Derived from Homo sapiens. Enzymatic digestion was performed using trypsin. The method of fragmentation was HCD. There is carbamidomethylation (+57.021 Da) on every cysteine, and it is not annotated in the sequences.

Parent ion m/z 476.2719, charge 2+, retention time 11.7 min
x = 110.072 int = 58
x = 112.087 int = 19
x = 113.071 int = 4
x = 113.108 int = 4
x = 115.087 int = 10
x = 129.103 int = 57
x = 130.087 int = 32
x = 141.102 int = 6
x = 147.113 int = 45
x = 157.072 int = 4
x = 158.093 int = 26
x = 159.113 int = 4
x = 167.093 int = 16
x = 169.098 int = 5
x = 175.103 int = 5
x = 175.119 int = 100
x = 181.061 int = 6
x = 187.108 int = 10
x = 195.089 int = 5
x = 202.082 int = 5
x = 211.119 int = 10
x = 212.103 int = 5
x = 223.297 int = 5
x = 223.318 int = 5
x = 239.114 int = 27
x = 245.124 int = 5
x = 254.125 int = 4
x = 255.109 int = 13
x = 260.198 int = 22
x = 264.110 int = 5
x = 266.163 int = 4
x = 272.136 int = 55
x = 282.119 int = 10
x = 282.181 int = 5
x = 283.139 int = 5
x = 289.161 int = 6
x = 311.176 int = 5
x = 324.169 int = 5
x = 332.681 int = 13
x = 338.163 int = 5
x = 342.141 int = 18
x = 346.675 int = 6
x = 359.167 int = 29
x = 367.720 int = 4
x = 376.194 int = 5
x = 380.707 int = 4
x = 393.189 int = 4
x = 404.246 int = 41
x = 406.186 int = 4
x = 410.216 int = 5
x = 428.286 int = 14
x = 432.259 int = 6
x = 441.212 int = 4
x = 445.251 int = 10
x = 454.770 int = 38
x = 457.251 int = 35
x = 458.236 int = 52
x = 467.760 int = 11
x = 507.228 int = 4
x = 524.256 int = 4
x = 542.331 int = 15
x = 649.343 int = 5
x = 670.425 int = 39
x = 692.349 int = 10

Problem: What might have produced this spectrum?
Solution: {"(+43.01)-THKNPALK": "secure"}

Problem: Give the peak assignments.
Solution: Imm-H 110.072, y1-H2O+ 129.103, y1-NH3+ 130.087, y1+ 147.113, a2+ 254.125, y2+ 260.198, b2-H2O+ 264.110, b2+ 282.119, internal-PAL 282.181, internal-NPA 283.139, b6-NH3++ 338.163, b6++ 346.675, b3-NH3+ 393.189, y7++ 404.246, b3+ 410.216, y4+ 428.286, prec-NH3++ 467.760, b4-NH3+ 507.228, b4+ 524.256, y5+ 542.331, y6+ 670.425, b6+ 692.349